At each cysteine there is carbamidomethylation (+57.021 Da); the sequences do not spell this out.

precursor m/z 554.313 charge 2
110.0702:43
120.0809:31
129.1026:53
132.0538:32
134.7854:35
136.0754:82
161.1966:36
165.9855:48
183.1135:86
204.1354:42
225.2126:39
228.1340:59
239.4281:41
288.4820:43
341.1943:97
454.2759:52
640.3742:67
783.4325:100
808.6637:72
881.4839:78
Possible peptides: {"LNPTEVLHGK": "99%"}
Formula: C49H82N14O15 | Monoisotopic mass: 1106.6084 Da | Explained intensity: 39% | Protein: ABC3 transporter permease protein domain-containing protein (HMPREF9195_02238, A0AA87NK90)
Annotation: 110.0702 (imm(H)), 129.1026 (y1-H2O), 204.1354 (y2), 228.1340 (b2), 341.1943 (y3), 454.2759 (y4), 783.4325 (y7)

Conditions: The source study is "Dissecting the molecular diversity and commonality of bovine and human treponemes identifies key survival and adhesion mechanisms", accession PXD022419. Conditions of this sample: material: cell pellet. Proteolysis: trypsin. The experiment used Q Exactive as its mass spectrometer.